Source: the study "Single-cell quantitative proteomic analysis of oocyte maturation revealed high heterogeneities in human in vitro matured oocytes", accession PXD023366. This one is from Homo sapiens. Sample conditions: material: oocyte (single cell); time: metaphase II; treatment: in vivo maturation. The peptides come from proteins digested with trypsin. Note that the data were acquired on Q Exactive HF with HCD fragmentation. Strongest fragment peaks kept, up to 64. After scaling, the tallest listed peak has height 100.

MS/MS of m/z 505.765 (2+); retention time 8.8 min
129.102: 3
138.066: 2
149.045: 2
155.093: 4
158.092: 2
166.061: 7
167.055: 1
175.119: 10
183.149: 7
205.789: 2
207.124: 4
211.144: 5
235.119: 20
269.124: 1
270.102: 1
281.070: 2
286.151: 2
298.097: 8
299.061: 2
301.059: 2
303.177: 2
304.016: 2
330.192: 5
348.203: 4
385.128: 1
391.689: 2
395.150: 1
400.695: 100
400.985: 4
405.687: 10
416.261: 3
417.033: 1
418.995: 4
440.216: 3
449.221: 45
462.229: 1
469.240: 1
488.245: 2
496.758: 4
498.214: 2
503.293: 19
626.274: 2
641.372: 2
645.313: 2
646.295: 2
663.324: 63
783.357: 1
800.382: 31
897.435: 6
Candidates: {"LPHC[Carbamidomethyl]SLQR": "confident, 99%"}
PTMs: carbamidomethylation on C4 | Monoisotopic mass: 1009.5127 Da | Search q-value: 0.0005 | Protein's organism: Homo sapiens | Order not fixed by the main ion series: none
Assignments: 158.092 (y1-NH3), 175.119 (y1), 183.149 (a2), 207.124 (internal PH-CO), 211.144 (b2), 235.119 (internal PH), 270.102 (internal HC[Carbamidomethyl]-CO), 286.151 (y2-NH3), 298.097 (internal HC[Carbamidomethyl]), 303.177 (y2), 330.192 (b3-H2O), 348.203 (b3), 385.128 (internal HC[Carbamidomethyl]S), 391.689 (y6-H2O++), 395.150 (internal PHC[Carbamidomethyl]), 400.695 (y6++), 416.261 (y3), 440.216 (y7-H2O++), 449.221 (y7++), 496.758 (precursor-H2O++), 498.214 (internal HC[Carbamidomethyl]SL), 503.293 (y4), 645.313 (y5-H2O), 646.295 (y5-NH3), 663.324 (y5), 783.357 (y6-NH3), 800.382 (y6), 897.435 (y7)